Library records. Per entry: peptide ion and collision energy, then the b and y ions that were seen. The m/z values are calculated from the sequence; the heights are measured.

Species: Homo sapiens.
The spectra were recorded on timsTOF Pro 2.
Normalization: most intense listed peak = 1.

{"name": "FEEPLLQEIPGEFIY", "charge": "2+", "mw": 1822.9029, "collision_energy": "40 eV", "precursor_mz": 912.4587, "peakList": [[277.118,0.46,"b2"],[442.234,0.96,"y3"],[503.214,0.36,"b4"],[616.298,0.51,"b5"],[725.350,1.00,"y6"],[729.382,0.75,"b6"],[838.435,0.42,"y7"],[857.440,0.86,"b7"],[986.483,0.46,"b8"],[1099.567,0.62,"b9"],[1253.641,0.48,"b11"],[1382.684,0.70,"b12"]]}

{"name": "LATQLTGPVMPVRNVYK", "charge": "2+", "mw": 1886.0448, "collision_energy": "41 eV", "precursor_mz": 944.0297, "peakList": [[286.176,0.83,"b3"],[310.176,1.00,"y2"],[414.235,0.94,"b4"],[527.319,0.80,"b5"],[628.366,0.44,"b6"],[679.389,0.72,"y5"],[685.388,0.57,"b7"],[778.457,0.36,"y6"],[875.510,0.91,"y7"],[1006.550,0.50,"y8"],[1012.550,0.51,"b10"],[1202.671,0.79,"y10"],[1259.693,0.81,"y11"],[1360.741,0.36,"y12"],[1473.825,0.58,"y13"],[1577.883,0.36,"b15"]]}

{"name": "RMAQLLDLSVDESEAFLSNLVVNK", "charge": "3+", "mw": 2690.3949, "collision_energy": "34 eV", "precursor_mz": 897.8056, "peakList": [[261.156,0.67,"y2"],[288.149,0.49,"b2"],[357.210,0.38,"b6^2"],[360.224,0.49,"y3"],[443.771,0.53,"y8^2"],[459.293,0.44,"y4"],[471.266,0.66,"b8^2"],[514.781,0.48,"b9^2"],[517.306,0.42,"y9^2"],[564.316,0.54,"b10^2"],[572.377,0.55,"y5"],[600.329,0.30,"b5"],[617.346,0.48,"y11^2"],[660.862,0.50,"y12^2"],[686.350,0.47,"b12^2"],[686.420,0.68,"y6"],[713.413,0.45,"b6"],[729.867,0.34,"b13^2"],[773.452,1.00,"y7"],[794.388,0.55,"b14^2"],[828.440,0.55,"b7"],[829.906,0.49,"b15^2"],[886.536,0.38,"y8"],[903.441,0.46,"b16^2"],[941.524,0.10,"b8"],[959.983,0.87,"b17^2"],[1003.499,0.79,"b18^2"],[1028.556,0.53,"b9"],[1033.604,0.28,"y9"],[1046.544,0.39,"y19^2"],[1060.520,0.40,"b19^2"],[1104.641,0.24,"y10"],[1117.062,0.53,"b20^2"],[1127.624,0.43,"b10"],[1166.596,0.57,"b21^2"],[1167.115,0.47,"y21^2"],[1216.130,0.49,"b22^2"],[1233.684,0.09,"y11"],[1273.152,0.41,"b23^2"],[1320.716,0.14,"y12"],[1371.694,0.29,"b12"],[1449.758,0.10,"y13"],[1658.805,0.17,"b15"]]}

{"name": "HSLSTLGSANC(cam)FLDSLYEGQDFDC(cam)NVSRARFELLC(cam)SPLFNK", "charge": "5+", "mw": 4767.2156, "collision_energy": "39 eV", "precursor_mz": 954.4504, "peakList": [[425.214,0.42,"b4"],[526.262,0.74,"b5"],[564.759,1.00,"b11^2"],[618.361,0.56,"y5"],[638.293,0.71,"b12^2"],[639.346,0.44,"b6"],[696.367,0.11,"b7"],[752.348,0.66,"b14^2"],[762.406,0.37,"y12^2"],[783.400,0.52,"b8"],[795.865,0.74,"b15^2"],[852.406,0.27,"b16^2"],[854.437,0.46,"b9"],[865.424,0.53,"y7"],[933.938,0.42,"b17^2"],[968.480,0.44,"b10"],[998.459,0.54,"b18^2"],[1026.046,0.10,"y17^2"],[1026.970,0.36,"b19^2"],[1128.510,0.53,"b11"],[1220.634,0.36,"y10"],[1275.579,0.47,"b12"],[1533.216,0.39,"y25^2"]]}

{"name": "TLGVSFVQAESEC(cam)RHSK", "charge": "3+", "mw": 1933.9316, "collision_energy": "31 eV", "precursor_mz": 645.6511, "peakList": [[215.139,0.26,"b2"],[272.160,0.13,"b3"],[371.229,0.13,"b4"],[458.261,0.20,"b5"],[552.249,0.41,"y9^2"],[616.278,0.06,"y10^2"],[665.812,0.26,"y11^2"],[687.336,0.05,"y5"],[704.398,0.21,"b7"],[739.346,0.26,"y12^2"],[782.862,0.38,"y13^2"],[782.875,0.23,"b14^2"],[816.378,0.13,"y6"],[832.396,0.41,"y14^2"],[860.907,1.00,"y15^2"],[903.410,0.21,"y7"],[917.449,0.36,"y16^2"],[1032.453,0.16,"y8"],[1103.490,0.19,"y9"],[1231.548,0.04,"y10"],[1330.617,0.11,"y11"],[1477.685,0.12,"y12"]]}

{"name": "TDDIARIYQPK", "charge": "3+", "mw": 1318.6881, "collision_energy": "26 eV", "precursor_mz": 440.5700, "peakList": [[244.166,0.84,"y2"],[332.109,0.79,"b3"],[438.259,0.18,"y7^2"],[494.801,0.57,"y8^2"],[516.230,0.39,"b5"],[535.287,0.38,"y4"],[552.314,1.00,"y9^2"],[609.828,0.64,"y10^2"],[804.473,0.35,"y6"],[875.510,0.49,"y7"],[948.479,0.41,"b8"],[988.594,0.45,"y8"]]}

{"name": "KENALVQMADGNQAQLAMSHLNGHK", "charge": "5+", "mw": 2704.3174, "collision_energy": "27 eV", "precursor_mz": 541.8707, "peakList": [[443.225,0.53,"b4"],[455.236,0.67,"y4"],[462.229,0.62,"y8^2"],[497.748,0.82,"y9^2"],[550.774,0.05,"b10^2"],[554.290,0.57,"y10^2"],[556.309,1.00,"b5"],[568.320,0.56,"y5"],[618.319,0.68,"y11^2"],[636.306,0.67,"b12^2"],[653.838,0.79,"y12^2"],[655.377,0.38,"b6"],[717.867,0.63,"y13^2"],[783.436,0.30,"b7"],[792.411,0.38,"y7"],[803.399,0.69,"y15^2"],[896.431,0.32,"y17^2"],[923.452,0.38,"y8"],[957.464,0.20,"b18^2"],[985.514,0.10,"b9"],[994.489,0.69,"y9"],[1107.573,0.27,"y10"],[1235.631,0.23,"y11"],[1306.668,0.54,"y12"]]}

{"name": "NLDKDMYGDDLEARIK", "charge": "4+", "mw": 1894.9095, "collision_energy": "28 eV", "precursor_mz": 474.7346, "peakList": [[228.134,0.52,"b2"],[343.161,0.59,"b3"],[416.298,0.29,"y3"],[422.748,0.44,"y7^2"],[487.335,0.37,"y4"],[508.772,0.26,"y9^2"],[616.378,1.00,"y5"],[713.338,0.37,"y12^2"],[717.324,0.49,"b6"],[729.462,0.31,"y6"],[834.898,0.29,"y14^2"],[844.489,0.32,"y7"],[959.516,0.24,"y8"],[1016.537,0.27,"y9"]]}

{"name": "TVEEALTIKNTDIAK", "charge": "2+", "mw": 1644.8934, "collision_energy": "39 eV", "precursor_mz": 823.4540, "peakList": [[218.150,0.95,"y2"],[331.234,0.73,"y3"],[446.261,0.59,"y4"],[459.209,0.72,"b4"],[530.246,1.00,"b5"],[547.309,0.84,"y5"],[661.352,0.32,"y6"],[789.446,0.59,"y7"],[902.531,0.47,"y8"],[985.556,0.39,"b9"],[1003.578,0.66,"y9"],[1116.662,0.64,"y10"],[1187.699,0.58,"y11"],[1200.647,0.42,"b11"],[1316.742,0.85,"y12"]]}